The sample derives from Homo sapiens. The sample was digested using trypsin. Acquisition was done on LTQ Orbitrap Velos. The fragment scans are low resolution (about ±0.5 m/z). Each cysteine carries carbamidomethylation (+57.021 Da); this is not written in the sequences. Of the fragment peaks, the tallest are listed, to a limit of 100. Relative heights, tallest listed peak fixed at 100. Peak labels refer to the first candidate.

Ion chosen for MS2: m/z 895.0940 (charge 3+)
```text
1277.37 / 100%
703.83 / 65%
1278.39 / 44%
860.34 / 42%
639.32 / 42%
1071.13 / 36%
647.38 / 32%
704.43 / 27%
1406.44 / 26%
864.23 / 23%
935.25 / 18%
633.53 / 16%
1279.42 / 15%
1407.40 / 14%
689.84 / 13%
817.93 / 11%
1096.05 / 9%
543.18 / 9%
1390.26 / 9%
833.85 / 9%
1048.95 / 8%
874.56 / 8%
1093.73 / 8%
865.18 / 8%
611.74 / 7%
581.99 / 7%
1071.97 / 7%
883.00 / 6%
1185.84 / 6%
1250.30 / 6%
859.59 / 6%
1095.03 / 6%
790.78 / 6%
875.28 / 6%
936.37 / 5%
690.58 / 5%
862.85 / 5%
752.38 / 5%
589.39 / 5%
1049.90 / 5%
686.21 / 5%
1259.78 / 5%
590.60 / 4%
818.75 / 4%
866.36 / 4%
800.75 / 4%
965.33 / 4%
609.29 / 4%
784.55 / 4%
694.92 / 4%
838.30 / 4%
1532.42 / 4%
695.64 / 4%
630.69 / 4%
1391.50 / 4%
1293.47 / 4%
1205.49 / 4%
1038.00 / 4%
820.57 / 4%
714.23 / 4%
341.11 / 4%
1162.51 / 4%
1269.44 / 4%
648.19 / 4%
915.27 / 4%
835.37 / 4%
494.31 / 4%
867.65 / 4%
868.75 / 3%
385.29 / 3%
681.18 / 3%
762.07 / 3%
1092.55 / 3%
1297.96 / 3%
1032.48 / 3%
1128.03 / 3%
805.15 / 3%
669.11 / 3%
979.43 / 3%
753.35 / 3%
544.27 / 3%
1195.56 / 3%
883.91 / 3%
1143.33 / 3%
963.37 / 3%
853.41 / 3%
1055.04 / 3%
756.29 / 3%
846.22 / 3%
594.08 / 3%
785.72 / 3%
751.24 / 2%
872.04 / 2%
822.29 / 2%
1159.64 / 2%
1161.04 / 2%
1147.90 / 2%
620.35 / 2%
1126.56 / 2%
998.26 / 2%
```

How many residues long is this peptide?
Number of residues: 23.

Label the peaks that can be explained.
609.29 y5+ | 838.30 y7+ +ND | 935.25 y8+ +P | 1277.37 y11+ +PMN | 639.32 y11++ | 1390.26 y12+ +I | 1071.13 y18++ | 833.85 y21+++ +END | 543.18 b5+ | 915.27 b8+ +PDC | 1293.47 b11+ +KHL | 647.38 b11++ | 1406.44 b12+ +I | 703.83 b12++ | 817.93 b14++ +PM | 874.56 b15++ +N | 544.27 b5+ isotope | 936.37 y8+ isotope | 1278.39 y11+ isotope | 1407.40 b12+ isotope

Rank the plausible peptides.
ALENDPDCKHLIPMNPNDDSLFK (confidence 99%)

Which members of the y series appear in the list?
y5, y7, y8, y11, y12, y18 and y21.

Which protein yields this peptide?
Plastin-1 (PLS1, Q14651), residues 135 to 157.